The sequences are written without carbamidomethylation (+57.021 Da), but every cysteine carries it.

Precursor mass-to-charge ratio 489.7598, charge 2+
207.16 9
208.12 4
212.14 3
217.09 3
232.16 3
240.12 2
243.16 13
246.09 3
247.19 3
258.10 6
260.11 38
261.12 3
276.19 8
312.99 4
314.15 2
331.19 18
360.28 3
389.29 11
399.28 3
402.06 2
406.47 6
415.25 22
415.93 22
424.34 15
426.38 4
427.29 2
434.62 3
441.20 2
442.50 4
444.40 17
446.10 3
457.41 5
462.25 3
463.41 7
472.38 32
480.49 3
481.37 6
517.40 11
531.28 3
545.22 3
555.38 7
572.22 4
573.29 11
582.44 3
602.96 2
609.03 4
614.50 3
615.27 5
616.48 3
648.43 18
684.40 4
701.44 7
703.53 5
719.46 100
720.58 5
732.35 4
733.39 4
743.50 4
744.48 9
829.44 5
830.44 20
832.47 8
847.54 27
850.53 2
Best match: MQAMKIEK
Match confidence: very high, 99%
Chemical formula: C41H75N11O12S2
Precursor mass error: +1.3 ppm
Share of listed intensity explained: 60%
Cleavages seen: 7 of 7
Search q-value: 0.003
From protein: Tropomyosin isoforms a/b/d/f (lev-11, Q22866)
Position in protein: 8-15
Observed mass: 977.505 Da
Fragment assignments: a2 (232.16); b2-NH3 (243.16); b2 (260.11); y2 (276.19); b3 (331.19); y3 (389.29); y7-H2O(2+) (415.25); y7(2+) (424.34); b4 (462.25); y4 (517.40); b5-H2O (572.22); b5-NH3 (573.29); y5 (648.43); y6-H2O (701.44); b6 (703.53); y6 (719.46); y6 M+1 (720.58); y7-NH3 (830.44); b7 (832.47); y7 (847.54)

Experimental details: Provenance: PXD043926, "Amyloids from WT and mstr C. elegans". Species: Caenorhabditis elegans. The sample: strain: N2; genotype: wild type; material: whole worms; time: young adult; extract: amyloid enrichment (water-recovered, NaCl-precipitated insoluble fraction). The digest was prepared with trypsin. Fragmentation by HCD; spectra measured on Orbitrap Fusion Lumos. Fragment tolerance: 0.5 m/z.